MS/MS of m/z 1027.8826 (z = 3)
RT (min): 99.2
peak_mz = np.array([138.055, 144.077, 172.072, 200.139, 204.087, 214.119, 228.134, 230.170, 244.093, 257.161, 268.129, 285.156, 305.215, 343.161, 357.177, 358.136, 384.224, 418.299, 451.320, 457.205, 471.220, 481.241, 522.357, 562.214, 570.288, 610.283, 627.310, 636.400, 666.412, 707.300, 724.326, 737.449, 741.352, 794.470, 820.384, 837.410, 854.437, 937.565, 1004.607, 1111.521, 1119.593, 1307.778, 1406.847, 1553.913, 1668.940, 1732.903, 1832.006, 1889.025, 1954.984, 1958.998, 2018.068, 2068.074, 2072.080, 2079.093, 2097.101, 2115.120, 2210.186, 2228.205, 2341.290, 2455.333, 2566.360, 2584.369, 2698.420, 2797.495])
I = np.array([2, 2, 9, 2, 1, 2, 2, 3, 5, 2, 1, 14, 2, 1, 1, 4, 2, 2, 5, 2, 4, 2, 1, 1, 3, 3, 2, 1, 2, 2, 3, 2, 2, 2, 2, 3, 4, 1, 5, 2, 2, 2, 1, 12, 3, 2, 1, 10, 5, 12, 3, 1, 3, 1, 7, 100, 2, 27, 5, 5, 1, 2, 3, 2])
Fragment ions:
  451.320 y1 +K[+304.2071]
  522.357 y2 +A
  636.400 y3 +N
  794.470 y5 +SA
  1004.607 y7 +PI
  1307.778 y9 +FR
  1406.847 y10 +V
  1553.913 y11 +F
  1668.940 y12 +D
  1832.006 y13 +Y
  1889.025 y14 +G
  2018.068 y15 +E
  2115.120 y16 +P
  2228.205 y17 +I
  2341.290 y18 +I
  2455.333 y19 +N
  2584.369 y20 +E
  2698.420 y21 +N
  2797.495 y22 +V
  172.072 b2 +NG
  285.156 b3 +I
  384.224 b4 +V
  627.310 b6 +NE
  741.352 b7 +N
  854.437 b8 +I
  2097.101 y16-H2O
  2210.186 y17-H2O
  2566.360 y20-H2O
  268.129 b3-NH3
  481.241 b5-NH3
  610.283 b6-NH3
  724.326 b7-NH3
  837.410 b8-NH3
  144.077 a2
  257.161 a3
  200.139 int NI-CO
  214.119 int VN
  228.134 int NI
  244.093 int NE
  343.161 int VNE
  357.177 int ENI
  358.136 int NEN
  457.205 int VNEN
  471.220 int NENI
  562.214 int PEGYD
  305.215 cleaved tag
ID: NGIVNENIIPEGYDFVFRPISANAK[+304.2071]
Certainty: almost certain
Other candidates: -
Calculated mass: 3080.6256 Da
Intensity explained: 86%
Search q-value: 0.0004
Residues whose order the peaks leave open: N1-G2, F17-R18, P19-I20, S21-A22

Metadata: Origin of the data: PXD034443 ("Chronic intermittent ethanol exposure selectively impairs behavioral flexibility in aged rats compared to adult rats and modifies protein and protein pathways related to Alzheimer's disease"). Sample: Rattus norvegicus. Sample details: material: hippocampus; time: young adult (8 weeks old at start); tmt mix: ethanol gavage and water gavage rats; fraction: 4. Enzyme used for proteolysis: trypsin. The experiment used Q Exactive HF as its mass spectrometer.